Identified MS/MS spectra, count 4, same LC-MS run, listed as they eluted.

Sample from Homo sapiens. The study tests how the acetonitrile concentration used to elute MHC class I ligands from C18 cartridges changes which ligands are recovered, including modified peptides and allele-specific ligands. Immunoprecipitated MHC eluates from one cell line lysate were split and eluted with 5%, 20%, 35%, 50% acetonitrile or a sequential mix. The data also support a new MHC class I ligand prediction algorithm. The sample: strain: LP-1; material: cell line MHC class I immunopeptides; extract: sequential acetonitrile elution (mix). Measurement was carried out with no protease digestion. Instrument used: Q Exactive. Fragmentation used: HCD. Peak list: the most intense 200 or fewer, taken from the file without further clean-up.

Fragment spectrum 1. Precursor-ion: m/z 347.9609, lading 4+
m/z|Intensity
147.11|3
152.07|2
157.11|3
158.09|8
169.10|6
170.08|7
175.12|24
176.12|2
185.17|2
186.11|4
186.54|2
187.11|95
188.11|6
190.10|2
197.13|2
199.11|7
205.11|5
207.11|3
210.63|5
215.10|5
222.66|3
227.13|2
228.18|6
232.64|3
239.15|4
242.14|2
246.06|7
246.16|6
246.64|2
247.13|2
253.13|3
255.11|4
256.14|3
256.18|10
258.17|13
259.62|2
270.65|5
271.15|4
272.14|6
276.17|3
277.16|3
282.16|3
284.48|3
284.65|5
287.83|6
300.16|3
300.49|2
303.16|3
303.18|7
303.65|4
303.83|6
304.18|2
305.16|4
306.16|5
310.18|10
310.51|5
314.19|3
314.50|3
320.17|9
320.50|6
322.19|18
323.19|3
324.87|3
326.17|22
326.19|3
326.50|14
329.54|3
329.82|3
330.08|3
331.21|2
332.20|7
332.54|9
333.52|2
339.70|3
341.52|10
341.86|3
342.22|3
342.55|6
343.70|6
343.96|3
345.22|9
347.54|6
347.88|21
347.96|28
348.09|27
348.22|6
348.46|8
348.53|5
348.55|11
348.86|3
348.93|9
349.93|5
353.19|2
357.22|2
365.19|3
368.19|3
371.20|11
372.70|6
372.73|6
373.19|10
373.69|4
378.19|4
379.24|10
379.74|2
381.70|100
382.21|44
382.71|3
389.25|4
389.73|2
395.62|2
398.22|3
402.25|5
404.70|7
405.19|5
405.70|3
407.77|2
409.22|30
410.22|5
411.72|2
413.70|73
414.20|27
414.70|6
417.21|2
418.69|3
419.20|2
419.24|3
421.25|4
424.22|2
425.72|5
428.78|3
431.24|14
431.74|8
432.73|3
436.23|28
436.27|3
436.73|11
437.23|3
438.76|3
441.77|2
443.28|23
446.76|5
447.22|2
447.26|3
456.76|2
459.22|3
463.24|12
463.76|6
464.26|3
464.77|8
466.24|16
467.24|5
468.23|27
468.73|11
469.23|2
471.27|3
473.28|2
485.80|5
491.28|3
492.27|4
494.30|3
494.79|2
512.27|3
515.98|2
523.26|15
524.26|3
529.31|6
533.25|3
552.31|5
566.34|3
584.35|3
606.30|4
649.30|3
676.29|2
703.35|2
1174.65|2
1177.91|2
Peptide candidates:
- RVYNGRLKVQR - 90%
Bonds covered: 6 of 10; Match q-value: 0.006; Organism: Homo sapiens
Assigned peaks: y1 = 175.12, y2 = 303.18, y3 = 402.25, y7(2+) = 428.78, y8(2+) = 485.80, b2 = 256.18, b3 = 419.24, b8(2+) = 494.30, y1-H2O = 157.11, y1-NH3 = 158.09, b2-NH3 = 239.15, b6-NH3(2+) = 365.19, a2 = 228.18, parent-NH3(4+) = 343.70, parent(4+) = 347.96, y1 13C = 176.12, y2 13C = 304.18, parent-NH3(4+) 13C = 343.96, parent(4+) 13C = 348.22, parent(4+) 13C2 = 348.46
Likely interfering peptide: DVRM(+15.99)GGSFR [z=3] - b2 = 215.10, y2 = 322.19, b3 = 371.20, y3 = 409.22, y4 = 466.24, y5 = 523.26

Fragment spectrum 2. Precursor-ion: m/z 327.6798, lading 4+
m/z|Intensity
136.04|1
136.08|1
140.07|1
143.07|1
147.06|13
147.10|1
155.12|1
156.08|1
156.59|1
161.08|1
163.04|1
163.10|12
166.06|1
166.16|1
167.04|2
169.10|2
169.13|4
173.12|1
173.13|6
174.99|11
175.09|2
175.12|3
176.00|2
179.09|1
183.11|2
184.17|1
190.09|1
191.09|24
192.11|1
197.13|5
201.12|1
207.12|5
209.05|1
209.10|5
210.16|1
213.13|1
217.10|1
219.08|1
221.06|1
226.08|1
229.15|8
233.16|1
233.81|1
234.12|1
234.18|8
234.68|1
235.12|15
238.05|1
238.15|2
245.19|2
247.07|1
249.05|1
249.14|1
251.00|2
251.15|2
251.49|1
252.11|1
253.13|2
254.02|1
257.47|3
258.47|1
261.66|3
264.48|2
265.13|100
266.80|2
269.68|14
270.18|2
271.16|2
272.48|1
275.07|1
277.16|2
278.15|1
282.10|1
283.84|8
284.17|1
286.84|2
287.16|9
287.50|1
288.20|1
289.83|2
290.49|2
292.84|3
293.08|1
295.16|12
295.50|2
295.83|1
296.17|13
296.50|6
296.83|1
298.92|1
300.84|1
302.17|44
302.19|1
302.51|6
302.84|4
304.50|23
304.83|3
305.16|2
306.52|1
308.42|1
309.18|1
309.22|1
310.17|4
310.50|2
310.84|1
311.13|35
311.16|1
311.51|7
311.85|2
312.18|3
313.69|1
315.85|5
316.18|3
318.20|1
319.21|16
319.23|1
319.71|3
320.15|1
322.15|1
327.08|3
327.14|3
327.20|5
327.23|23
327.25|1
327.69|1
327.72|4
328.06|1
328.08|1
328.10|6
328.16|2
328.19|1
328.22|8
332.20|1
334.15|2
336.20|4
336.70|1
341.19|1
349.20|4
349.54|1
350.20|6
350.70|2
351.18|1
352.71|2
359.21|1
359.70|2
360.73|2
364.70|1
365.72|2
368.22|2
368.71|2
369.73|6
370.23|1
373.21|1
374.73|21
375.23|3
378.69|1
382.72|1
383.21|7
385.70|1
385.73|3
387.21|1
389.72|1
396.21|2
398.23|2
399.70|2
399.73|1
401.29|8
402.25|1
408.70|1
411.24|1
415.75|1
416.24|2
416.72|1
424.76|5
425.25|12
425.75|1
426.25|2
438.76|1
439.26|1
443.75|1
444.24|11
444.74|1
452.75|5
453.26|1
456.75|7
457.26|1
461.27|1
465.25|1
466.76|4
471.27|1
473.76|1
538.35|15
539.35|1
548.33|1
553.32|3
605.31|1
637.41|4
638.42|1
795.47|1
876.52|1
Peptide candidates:
- DFLHNKGIAHR - 90%
Bonds covered: 8 of 10; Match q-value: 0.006; Organism: Homo sapiens
Assigned peaks: y1 = 175.12, y2 = 312.18, y2(2+) = 156.59, y3 = 383.21, y3(2+) = 192.11, y5 = 553.32, y5(2+) = 277.16, y7(2+) = 398.23, y8(2+) = 466.76, y8(3+) = 311.51, y9(3+) = 349.20, y10(4+) = 298.92, y7-NH3(2+) = 389.72, y8(3+) 13C = 311.85, y9(3+) 13C = 349.54

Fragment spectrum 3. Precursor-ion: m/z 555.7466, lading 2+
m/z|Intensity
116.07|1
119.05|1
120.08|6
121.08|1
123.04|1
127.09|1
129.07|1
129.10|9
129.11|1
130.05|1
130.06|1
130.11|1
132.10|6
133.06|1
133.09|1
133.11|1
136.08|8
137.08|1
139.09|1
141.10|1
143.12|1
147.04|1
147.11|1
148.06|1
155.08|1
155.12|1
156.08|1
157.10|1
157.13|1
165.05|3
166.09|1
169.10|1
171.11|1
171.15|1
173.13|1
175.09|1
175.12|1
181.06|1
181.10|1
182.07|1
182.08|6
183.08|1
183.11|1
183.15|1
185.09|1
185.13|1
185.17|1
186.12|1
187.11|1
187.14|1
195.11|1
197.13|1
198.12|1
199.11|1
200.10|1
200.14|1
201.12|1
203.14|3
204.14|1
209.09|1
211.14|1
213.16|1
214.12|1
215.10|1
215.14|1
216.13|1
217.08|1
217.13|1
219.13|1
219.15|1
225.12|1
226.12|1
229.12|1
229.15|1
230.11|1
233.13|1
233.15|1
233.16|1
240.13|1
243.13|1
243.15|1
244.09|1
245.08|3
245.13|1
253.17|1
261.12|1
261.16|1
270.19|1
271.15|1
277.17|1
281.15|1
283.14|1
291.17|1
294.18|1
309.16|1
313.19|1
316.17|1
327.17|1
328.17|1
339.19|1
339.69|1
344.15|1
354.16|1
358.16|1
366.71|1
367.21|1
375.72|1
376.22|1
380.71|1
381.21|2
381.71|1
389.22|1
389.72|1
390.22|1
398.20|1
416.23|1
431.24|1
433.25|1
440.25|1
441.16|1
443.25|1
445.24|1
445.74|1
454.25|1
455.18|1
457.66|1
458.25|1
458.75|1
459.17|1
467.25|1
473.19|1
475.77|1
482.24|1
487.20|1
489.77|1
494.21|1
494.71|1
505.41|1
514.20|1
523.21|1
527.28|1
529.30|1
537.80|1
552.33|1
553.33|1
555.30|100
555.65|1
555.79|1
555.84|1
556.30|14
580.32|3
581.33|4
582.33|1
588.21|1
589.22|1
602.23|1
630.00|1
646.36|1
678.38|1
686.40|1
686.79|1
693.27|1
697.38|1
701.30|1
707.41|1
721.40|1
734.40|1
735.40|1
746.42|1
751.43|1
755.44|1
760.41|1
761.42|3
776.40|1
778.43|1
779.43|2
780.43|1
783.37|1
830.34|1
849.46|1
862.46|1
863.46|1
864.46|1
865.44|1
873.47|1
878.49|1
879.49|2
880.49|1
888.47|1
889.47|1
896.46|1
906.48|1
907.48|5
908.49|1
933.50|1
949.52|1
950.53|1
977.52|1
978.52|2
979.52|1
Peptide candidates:
- DEVDEIEVY - 98%
Bonds covered: 7 of 8; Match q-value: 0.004; Organism: Homo sapiens
Assigned peaks: y1 = 182.08, y2 = 281.15, b2 = 245.08, b3 = 344.15, b4 = 459.17, b5 = 588.21, b6 = 701.30, b7 = 830.34, b4-H2O = 441.16, a2 = 217.08, Y immonium = 136.08, Y immonium 13C = 137.08, y1 13C = 183.08, b5 13C = 589.22

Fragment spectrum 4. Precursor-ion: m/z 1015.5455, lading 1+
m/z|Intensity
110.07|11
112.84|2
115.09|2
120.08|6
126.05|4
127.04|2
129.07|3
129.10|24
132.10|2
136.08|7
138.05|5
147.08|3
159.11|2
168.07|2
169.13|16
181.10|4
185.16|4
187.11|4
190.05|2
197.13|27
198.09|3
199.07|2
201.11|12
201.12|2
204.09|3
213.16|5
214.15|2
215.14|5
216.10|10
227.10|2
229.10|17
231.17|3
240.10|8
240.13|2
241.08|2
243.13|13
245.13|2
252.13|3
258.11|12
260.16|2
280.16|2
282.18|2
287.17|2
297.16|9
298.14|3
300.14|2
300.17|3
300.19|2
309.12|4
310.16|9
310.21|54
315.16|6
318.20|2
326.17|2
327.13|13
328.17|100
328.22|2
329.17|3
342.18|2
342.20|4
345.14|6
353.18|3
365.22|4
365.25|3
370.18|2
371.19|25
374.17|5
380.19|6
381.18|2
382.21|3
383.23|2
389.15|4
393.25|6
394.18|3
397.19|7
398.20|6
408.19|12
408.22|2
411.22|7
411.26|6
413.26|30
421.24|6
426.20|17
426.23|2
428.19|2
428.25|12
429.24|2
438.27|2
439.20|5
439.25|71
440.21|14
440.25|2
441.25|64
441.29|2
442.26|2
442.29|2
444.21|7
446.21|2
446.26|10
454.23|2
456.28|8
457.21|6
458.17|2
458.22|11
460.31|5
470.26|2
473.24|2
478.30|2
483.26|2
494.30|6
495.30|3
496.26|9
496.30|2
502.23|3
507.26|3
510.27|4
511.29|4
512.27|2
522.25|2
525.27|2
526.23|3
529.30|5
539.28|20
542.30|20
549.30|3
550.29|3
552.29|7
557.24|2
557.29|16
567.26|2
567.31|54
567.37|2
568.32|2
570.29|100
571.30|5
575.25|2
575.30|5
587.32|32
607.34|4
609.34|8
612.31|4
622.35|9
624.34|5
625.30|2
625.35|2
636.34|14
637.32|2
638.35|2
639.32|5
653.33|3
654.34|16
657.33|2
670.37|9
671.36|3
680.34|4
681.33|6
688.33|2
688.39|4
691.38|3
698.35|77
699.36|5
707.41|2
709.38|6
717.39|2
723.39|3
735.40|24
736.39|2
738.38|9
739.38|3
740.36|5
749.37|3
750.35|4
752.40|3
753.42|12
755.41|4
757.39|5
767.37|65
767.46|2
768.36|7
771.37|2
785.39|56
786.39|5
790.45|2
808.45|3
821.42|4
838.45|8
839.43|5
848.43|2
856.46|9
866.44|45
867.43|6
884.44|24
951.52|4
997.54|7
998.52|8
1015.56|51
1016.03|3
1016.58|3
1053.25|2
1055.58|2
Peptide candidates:
- MPVLEQSVL - 99%
Bonds covered: 7 of 8; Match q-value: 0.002
Assigned peaks: y1 = 132.10, y2 = 231.17, y3 = 318.20, y4 = 446.26, y5 = 575.30, y6 = 688.39, b2 = 229.10, b3 = 328.17, b4 = 441.25, b5 = 570.29, b6 = 698.35, b7 = 785.39, y2-H2O = 213.16, y3-H2O = 300.19, y4-H2O = 428.25, y4-NH3 = 429.24, y5-H2O = 557.29, y6-H2O = 670.37, y6-NH3 = 671.36, b5-H2O = 552.29, b6-H2O = 680.34, b6-NH3 = 681.33, b7-H2O = 767.37, b7-NH3 = 768.36, b8-H2O = 866.44, b8-NH3 = 867.43, a2 = 201.11, a3 = 300.17, a4 = 413.26, a5 = 542.30, a7 = 757.39, parent-H2O = 997.54, parent-NH3 = 998.52, int. SV-CO = 159.11, int. PV-CO = 169.13, int. SV = 187.11, int. PV = 197.13, int. QS-H2O = 198.09, int. LE-CO = 215.14, int. QS = 216.10, int. EQ-H2O = 240.10, int. LE = 243.13, int. EQ = 258.11, int. QSV-H2O = 297.16, int. PVL = 310.21, int. QSV = 315.16, int. EQS-H2O = 327.13, int. VLE = 342.20, int. EQS = 345.14, int. LEQ-H2O = 353.18, int. LEQ = 371.19, int. PVLE = 439.25, int. EQSV = 444.21, int. LEQS = 458.22, int. VLEQ = 470.26, int. PVLEQ = 567.31, int. PVLEQS = 654.34, b3 13C = 329.17, int. PVLE 13C = 440.25, b4 13C = 442.26, int. PVLEQ 13C = 568.32, b5 13C = 571.30, b6 13C = 699.36, b7 13C = 786.39